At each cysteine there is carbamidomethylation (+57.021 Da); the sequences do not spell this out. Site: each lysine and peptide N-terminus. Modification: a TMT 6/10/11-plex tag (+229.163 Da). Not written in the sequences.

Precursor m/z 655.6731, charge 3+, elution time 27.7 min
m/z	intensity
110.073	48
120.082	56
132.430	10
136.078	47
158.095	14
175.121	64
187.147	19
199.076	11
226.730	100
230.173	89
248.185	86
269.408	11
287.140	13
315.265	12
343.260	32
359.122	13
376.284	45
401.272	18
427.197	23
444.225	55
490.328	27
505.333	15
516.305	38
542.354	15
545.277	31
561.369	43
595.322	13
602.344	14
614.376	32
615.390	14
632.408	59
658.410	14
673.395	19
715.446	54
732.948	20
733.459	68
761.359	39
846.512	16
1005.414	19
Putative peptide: LFAATINDESETPGDR [99%]
Calculated mass: 1963.9690 Da
Error: +14.5 ppm
Bond coverage: 10 of 15
Precursor neutral mass: 1963.997 Da
Order not fixed by the main ion series: I6-N7, D8-E9, S10-E11, P13-D15
Ions assigned: y1 at 175.121; y4 at 444.225; y5 at 545.277; y7 at 761.359; y9 at 1005.414; b1 at 343.260; b2 at 490.328; b3 at 561.369; b4 at 632.408; b5 at 733.459; y1-NH3 at 158.095; y4-NH3 at 427.197; b5-H2O at 715.446; a1 at 315.265; int NDE at 359.122; imm F at 120.082; whole tag at 230.173

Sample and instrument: The biological material was derived from Arabidopsis thaliana. Sample details: material: whole seedlings. Enzyme used for proteolysis: trypsin. The fragmentation method was HCD, and the measurements were made on Q Exactive.